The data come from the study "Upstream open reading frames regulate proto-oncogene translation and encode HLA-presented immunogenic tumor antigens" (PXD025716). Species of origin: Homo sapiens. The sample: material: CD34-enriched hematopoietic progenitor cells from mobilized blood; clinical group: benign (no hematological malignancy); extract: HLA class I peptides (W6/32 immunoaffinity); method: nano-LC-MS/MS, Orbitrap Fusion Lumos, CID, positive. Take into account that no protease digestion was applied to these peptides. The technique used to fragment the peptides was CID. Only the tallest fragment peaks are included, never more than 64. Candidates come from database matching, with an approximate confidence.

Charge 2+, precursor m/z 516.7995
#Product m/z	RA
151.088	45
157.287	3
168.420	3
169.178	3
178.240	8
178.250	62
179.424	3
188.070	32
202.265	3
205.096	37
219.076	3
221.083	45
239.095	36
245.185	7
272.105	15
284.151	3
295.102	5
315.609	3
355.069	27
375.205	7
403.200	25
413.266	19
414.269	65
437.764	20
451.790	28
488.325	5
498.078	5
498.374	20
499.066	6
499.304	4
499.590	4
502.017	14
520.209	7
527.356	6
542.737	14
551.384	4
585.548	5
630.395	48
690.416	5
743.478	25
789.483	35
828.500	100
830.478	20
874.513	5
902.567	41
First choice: ASMLIKALW
Estimated probability: 0.99
Error: +0.7 ppm | Bonds covered: 4 of 8 | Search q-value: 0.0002 | From protein: Ubiquitin carboxyl-terminal hydrolase 34 (USP34, Q70CQ2) | Organism: Homo sapiens
Fragment matches: 828.500 (b8) | 630.395 (y5) | 205.096 (y1) | 403.200 (b4) | 743.478 (y6) | 437.764 (y7²⁺) | 272.105 (b3-H2O) | 375.205 (a4) | 874.513 (y7) | 499.304 (y4-H2O)